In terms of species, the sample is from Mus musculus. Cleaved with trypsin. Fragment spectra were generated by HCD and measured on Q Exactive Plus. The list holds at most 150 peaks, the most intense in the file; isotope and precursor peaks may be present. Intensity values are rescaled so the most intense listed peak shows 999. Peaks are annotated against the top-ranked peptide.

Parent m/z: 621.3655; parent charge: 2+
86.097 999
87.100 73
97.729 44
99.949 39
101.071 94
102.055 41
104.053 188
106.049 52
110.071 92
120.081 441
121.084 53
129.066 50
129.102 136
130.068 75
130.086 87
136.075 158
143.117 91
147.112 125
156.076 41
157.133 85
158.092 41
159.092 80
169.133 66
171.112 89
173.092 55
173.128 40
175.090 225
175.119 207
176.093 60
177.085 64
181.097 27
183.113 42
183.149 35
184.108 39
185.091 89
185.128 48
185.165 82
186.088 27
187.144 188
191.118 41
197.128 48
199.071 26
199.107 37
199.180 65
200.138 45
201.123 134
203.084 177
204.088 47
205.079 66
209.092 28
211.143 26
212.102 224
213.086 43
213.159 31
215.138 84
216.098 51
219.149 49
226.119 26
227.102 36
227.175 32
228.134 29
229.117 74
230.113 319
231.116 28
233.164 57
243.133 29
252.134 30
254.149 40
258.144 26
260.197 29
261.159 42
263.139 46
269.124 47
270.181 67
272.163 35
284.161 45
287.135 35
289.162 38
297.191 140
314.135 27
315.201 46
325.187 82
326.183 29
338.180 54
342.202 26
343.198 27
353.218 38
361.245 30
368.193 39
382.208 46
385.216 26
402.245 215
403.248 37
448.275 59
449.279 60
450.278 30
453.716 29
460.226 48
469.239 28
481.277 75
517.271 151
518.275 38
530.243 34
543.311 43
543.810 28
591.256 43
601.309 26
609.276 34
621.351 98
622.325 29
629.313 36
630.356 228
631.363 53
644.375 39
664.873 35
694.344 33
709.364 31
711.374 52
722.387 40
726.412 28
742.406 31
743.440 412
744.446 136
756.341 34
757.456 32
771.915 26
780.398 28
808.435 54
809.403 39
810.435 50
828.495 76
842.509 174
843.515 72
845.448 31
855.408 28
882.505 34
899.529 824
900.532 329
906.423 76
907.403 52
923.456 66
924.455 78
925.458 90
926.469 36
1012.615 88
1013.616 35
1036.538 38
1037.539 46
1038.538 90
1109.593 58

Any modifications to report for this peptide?
Modifications to report: none.

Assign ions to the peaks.
y1 (175.12), y2 (289.16), y3 (402.25), y4 (517.27), y5 (630.36), y6 (743.44), y7 (842.51), y8 (899.53), y9 (1012.62), b2 (129.07), b3 (230.11), b4 (343.20), y1-NH3 (158.09), y3-NH3 (385.22), y6-NH3 (726.41), y8-NH3 (882.51), b3-H2O (212.10), b4-H2O (325.19), b5-H2O (382.21), b6-H2O (481.28), a2 (101.07), a4 (315.20), internal IG-CO (143.12), internal IG (171.11), internal AT (173.09), internal VL-CO (185.17), internal TI-CO (187.14), internal TI-H2O (197.13), internal LL-CO (199.18), internal LN-CO (200.14), internal LD-CO (201.12), internal VL (213.16), internal TI (215.14), internal LL (227.18), internal LN (228.13), internal LD (229.12), internal IGV (270.18), internal LLD (342.20), Imm-L/I (86.10), Imm-L/I M+1 (87.10), b3 M+1 (231.12), y3 M+1 (403.25), y4 M+1 (518.28), y5 M+1 (631.36), y6 M+1 (744.45), y7 M+1 (843.52), y8 M+1 (900.53), y9 M+1 (1013.62)

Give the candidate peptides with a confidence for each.
GATIGVLLDLNR, probability 99%